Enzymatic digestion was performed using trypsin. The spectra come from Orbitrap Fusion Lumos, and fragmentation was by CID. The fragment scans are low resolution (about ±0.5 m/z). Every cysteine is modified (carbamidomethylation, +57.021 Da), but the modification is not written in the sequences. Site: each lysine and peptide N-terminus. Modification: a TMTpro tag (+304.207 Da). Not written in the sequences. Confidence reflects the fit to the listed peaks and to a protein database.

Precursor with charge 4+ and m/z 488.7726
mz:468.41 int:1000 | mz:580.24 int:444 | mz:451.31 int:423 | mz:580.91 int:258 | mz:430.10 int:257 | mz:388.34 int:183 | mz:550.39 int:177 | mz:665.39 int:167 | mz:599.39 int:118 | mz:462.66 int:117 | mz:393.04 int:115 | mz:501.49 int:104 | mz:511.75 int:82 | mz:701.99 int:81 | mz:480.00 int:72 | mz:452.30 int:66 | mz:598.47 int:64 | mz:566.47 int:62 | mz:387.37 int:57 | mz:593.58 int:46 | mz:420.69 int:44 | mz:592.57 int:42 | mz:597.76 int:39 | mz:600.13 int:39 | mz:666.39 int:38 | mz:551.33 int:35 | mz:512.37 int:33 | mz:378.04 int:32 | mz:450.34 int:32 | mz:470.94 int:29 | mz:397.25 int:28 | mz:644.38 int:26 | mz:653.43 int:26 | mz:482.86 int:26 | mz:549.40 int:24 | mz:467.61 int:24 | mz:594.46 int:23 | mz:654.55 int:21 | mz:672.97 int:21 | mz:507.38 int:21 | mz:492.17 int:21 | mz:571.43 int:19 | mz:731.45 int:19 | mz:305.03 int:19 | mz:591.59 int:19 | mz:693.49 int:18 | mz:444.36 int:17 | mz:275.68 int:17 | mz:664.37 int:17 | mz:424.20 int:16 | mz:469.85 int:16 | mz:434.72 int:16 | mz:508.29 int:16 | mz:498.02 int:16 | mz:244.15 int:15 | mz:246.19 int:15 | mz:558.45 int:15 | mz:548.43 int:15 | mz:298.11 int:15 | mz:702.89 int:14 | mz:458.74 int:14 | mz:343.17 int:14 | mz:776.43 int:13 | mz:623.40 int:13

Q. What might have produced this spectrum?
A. RFPGMEHQDVK [high, 99%]

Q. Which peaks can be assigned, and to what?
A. {"451.31": "y1", "550.39": "y2", "665.39": "y3", "672.97": "y9++", "511.75": "b6++", "644.38": "b8++", "430.10": "b8+++", "701.99": "b9++", "468.41": "b9+++", "501.49": "b10+++", "580.24": "b7++ or a2", "452.30": "y1 isotope", "551.33": "y2 isotope", "666.39": "y3 isotope"}

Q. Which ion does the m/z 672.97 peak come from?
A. At m/z 672.97 the ion is y9++, which denotes the last 9 residues (PGMEHQDVK), charge 2+.

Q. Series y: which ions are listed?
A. y1, y2, y3 and y9.

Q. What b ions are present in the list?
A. b6, b8, b9 and b10.

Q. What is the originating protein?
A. RAS protein activator like 1 (Rasal1, D3ZHY9), residues 450 to 460.